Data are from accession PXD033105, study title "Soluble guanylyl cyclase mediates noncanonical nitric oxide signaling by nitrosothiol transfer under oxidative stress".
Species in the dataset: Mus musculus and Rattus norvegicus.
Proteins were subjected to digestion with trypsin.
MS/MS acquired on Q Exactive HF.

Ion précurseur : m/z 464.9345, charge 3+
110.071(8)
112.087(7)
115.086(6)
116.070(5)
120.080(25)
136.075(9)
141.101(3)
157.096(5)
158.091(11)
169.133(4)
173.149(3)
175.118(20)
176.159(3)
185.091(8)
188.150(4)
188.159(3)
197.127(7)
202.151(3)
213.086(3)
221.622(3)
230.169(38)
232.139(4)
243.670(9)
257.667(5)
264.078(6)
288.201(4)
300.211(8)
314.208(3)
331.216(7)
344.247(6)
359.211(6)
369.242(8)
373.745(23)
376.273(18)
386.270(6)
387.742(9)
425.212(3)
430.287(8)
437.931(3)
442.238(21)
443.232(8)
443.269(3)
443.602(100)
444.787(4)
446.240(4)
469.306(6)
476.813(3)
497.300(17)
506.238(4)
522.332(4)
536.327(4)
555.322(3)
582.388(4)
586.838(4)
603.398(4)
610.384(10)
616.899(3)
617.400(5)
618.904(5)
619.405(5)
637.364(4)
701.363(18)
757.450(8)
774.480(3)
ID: (tmt)-RQLFLPSM(ox)R
Estimated confidence: 99%
Modified residues: a TMT 6/10/11-plex tag on the N-terminus and oxidation on M8
Elemental formula: C59[13C]4H106N17[15N]O15S
Peak identities: 443.602 p-CH4SO+++, 230.169 tag ion, 120.080 immonium F, 442.238 y4-CH4SO, 175.118 y1, 497.300 b2-NH3, 158.091 y1-NH3, 610.384 b3-NH3, 387.742 b4++, 757.450 b4-NH3, 112.087 immonium R-NH3, 386.270 b1, 257.667 b2++, 506.238 y4, 536.327 b7++, 774.480 b4, 555.322 y5-CH4SO, 314.208 b3++